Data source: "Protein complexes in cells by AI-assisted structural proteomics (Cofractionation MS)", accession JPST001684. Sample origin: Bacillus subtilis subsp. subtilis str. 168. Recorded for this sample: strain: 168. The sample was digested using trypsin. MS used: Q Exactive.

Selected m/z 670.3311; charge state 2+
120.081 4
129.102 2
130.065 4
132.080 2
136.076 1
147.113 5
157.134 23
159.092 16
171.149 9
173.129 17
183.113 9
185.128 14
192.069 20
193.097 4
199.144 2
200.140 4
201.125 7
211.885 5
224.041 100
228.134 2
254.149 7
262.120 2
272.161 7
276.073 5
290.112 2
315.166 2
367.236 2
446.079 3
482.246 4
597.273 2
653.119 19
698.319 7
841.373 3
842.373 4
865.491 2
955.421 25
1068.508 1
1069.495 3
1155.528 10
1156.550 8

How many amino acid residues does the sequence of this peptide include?
Peptide length = 12 residues.

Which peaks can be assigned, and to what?
147.113 -> y1, 482.246 -> y4, 597.273 -> y5, 698.319 -> y6, 841.373 -> y7, 955.421 -> y8, 1068.508 -> y9, 1155.528 -> y10, 185.128 -> b2, 272.161 -> b3, 129.102 -> y1-H2O, 254.149 -> b3-H2O, 367.236 -> b4-H2O, 157.134 -> a2, 315.166 -> int SLN, 120.081 -> Imm-F, 842.373 -> y7 13C

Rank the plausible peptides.
ALSLNE[+14.0157]TDGFMK
Conf.: 90%
Also possible: none found

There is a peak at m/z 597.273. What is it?
mz=597.273; ion=y5; description=the last 5 residues (DGFMK), charge 1+

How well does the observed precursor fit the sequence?
Using the theoretical m/z of 670.3318, one obtains an error of -1.0 ppm.

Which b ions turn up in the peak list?
b2 and b3.

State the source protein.
Dihydrolipoyl dehydrogenase (pdhD, P21880), residues 389 to 400.